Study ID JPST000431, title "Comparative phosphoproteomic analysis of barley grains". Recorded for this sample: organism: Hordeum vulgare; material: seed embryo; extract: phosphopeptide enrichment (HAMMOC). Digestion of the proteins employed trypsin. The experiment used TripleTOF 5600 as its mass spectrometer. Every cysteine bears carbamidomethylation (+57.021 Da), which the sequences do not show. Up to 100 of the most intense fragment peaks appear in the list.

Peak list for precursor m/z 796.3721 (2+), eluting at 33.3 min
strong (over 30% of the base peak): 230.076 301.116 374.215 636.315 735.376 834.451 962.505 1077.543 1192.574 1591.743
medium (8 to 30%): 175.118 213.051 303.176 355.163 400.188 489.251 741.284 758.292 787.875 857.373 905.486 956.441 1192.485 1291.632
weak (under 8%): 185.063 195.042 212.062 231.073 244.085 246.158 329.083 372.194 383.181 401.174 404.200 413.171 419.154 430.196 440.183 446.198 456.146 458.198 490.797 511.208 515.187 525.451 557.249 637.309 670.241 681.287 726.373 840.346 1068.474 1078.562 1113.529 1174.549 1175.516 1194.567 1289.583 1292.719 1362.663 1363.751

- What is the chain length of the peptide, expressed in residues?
  Peptide length = 16 residues.

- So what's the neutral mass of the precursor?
  Result 1590.730 Da; calc: (m/z − 1.00728) × 2.

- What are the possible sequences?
  DNAVDDGAVVFDAGAR
Match probability: 99%

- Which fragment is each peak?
  175.118 = y1 | 213.051 = b2-NH3 | 230.076 = b2 | 246.158 = y2 | 301.116 = b3 | 303.176 = y3 | 374.215 = y4 | 400.188 = b4 | 489.251 = y5 | 636.315 = y6 | 637.309 = y13-H2O²⁺ | 670.241 = b7-NH3 | 735.376 = y7 | 758.292 = b8 | 834.451 = y8 | 840.346 = b9-NH3 | 857.373 = b9 | 905.486 = y9 | 956.441 = b10 | 962.505 = y10 | 1077.543 = y11 | 1174.549 = y12-H2O | 1175.516 = y12-NH3 | 1192.574 = y12 | 1289.583 = b13 | 1291.632 = y13 | 1362.663 = y14 | 1591.743 = p

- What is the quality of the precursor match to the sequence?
  Since the calculated m/z is 796.3710, the error works out to +1.4 ppm.